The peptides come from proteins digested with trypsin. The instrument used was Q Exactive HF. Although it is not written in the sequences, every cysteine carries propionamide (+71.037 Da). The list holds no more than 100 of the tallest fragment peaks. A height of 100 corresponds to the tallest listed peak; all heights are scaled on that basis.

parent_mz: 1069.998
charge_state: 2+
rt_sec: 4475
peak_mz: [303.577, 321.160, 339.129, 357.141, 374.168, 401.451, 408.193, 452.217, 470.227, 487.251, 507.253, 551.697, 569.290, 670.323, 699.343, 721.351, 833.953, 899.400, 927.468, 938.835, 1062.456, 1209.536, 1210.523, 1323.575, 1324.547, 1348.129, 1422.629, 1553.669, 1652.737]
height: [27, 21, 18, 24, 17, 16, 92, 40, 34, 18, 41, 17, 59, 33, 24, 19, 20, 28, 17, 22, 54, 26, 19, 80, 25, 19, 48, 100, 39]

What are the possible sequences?
QTGSLVMVNFYNDYVSCK (99%)

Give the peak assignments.
y2+ 321.16
y3+ 408.19
y4+ 507.25
y5+ 670.32
y7+ 899.40
y8+ 1062.46
y9+ 1209.54
y10+ 1323.58
y11+ 1422.63
y12+ 1553.67
y13+ 1652.74
b4+ 374.17
b5+ 487.25
b4-NH3+ 357.14
b5-NH3+ 470.23
b6-NH3+ 569.29
b7-H2O+ 699.34

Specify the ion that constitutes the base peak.
m/z 1553.669 represents y12+, namely the last 12 residues (MVNFYNDYVSCK), charge 1+.